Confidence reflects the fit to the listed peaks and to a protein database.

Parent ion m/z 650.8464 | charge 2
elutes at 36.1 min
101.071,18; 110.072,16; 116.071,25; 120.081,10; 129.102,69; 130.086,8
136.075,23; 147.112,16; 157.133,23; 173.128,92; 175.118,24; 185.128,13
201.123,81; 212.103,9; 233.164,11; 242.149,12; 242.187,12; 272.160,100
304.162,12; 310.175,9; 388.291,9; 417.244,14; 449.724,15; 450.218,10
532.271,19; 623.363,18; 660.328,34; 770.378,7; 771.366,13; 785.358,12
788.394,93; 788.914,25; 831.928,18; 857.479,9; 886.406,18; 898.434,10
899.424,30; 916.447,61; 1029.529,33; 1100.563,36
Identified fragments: 272.160 is b3 | 788.394 is y6 | 173.128 is a2 | 201.123 is b2 | 916.447 is y7 | 1100.563 is y9 | 660.328 is y5 | 1029.529 is y8 | 899.424 is y7-NH3 | 175.118 is y1 | 157.133 is internal-LA-CO | 532.271 is y4 | 101.071 is Imm-Q | 449.724 is y7-H2O++ | 417.244 is y3 | 771.366 is y6-NH3 | 185.128 is internal-LA | 242.149 is internal-LQ | 304.162 is y2 | 898.434 is y7-H2O | 450.218 is y7-NH3++ | 770.378 is y6-H2O
Match: SLALQQQDIER - high, 99%
Modifications: none
Chemical formula: C54H93N17O20
Error: -0.0 ppm
Backbone bonds with an ion: 9 of 10
Precursor neutral mass: 1299.678 Da
Residues whose order the peaks leave open: S1-L2

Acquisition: Species: Maribacter sp. MAR_2009_72. Recorded for this sample: strain: MAR_2009_72 (DSM 29384); material: cells; medium: HaHa_100V with 0.3 g/L casamino acids; treatment: galactose; dose: 2 g/L; time: harvest at OD600 0.25. Enzyme used for proteolysis: trypsin. How were the spectra acquired? On Q Exactive HF, using HCD.